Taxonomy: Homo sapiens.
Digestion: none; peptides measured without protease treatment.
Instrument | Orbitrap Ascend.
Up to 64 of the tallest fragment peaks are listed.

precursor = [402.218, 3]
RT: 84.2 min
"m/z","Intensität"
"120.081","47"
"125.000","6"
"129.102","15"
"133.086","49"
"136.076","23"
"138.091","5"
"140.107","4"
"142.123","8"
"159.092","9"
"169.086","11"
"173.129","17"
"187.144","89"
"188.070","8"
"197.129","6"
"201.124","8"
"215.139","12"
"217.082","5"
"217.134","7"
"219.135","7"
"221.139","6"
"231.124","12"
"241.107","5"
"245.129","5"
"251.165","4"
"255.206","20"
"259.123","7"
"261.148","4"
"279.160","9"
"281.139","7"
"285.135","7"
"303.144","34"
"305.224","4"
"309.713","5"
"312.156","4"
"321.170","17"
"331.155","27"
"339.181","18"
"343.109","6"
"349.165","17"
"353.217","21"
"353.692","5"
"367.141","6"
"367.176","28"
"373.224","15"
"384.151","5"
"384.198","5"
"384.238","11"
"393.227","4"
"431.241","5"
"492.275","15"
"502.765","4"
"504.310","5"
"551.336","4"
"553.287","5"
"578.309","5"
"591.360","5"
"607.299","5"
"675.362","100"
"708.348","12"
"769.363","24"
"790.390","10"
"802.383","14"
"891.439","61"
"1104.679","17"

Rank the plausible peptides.
VTITDPFKHF
Confidence: very high

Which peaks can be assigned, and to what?
* 303.144 = y2
* 431.241 = y3
* 578.309 = y4
* 675.362 = y5
* 790.390 = y6
* 891.439 = y7
* 502.765 = y8++
* 553.287 = y9++
* 201.124 = b2
* 285.135 = y2-H2O
* 173.129 = a2
* 373.224 = int. PFK
* 120.081 = imm. F

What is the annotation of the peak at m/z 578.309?
m/z 578.309 represents y4, namely the last 4 residues (FKHF), charge 1+.

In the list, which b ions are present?
b2.

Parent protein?
Destrin (DSTN, P60981), residues 62 to 71.